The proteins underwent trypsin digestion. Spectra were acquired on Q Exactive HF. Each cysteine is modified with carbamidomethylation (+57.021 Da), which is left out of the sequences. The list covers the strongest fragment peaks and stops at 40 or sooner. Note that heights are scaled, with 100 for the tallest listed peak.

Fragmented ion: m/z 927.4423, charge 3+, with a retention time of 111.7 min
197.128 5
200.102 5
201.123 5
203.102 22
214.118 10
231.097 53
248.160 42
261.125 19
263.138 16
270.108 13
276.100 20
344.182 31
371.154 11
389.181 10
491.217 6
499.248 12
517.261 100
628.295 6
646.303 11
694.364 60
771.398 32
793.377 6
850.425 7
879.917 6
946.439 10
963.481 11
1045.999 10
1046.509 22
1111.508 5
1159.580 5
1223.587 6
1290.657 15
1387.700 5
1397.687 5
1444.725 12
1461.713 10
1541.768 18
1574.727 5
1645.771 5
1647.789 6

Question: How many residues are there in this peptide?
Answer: Number of residues: 25.

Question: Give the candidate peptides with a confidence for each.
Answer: TELM(ox)QASLDQSVTHLM(ox)GLFEPGDTK
Confidence: confident, 99%

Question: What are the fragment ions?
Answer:
* 200.102 = int. QA
* 201.123 = int. SL
* 203.102 = a2
* 231.097 = b2
* 248.160 = y2
* 261.125 = int. LM(ox)
* 270.108 = int. PGD
* 276.100 = int. M(ox)Q
* 344.182 = b3
* 371.154 = int. PGDT
* 389.181 = int. LM(ox)Q
* 491.217 = b4
* 499.248 = y5-H2O
* 517.261 = y5
* 628.295 = y6-H2O
* 646.303 = y6
* 793.377 = y7
* 879.917 = y16-NH3^2+
* 946.439 = y9-NH3
* 963.481 = y9
* 1045.999 = y19^2+
* 1046.509 = y10-CH4SO
* 1223.587 = y11
* 1397.687 = y13-CH4SO
* 1461.713 = y13
* 1647.789 = y15

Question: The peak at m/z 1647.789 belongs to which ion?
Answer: m/z 1647.789: y15, the last 15 residues (SVTHLMGLFEPGDTK), charge 1+.

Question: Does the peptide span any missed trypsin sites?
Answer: No missed sites.

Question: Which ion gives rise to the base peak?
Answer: You are looking at y5 at m/z 517.261, which corresponds to the last 5 residues (PGDTK), charge 1+.

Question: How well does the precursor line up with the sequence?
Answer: The m/z calculates to 927.4421, so the error is +0.2 ppm.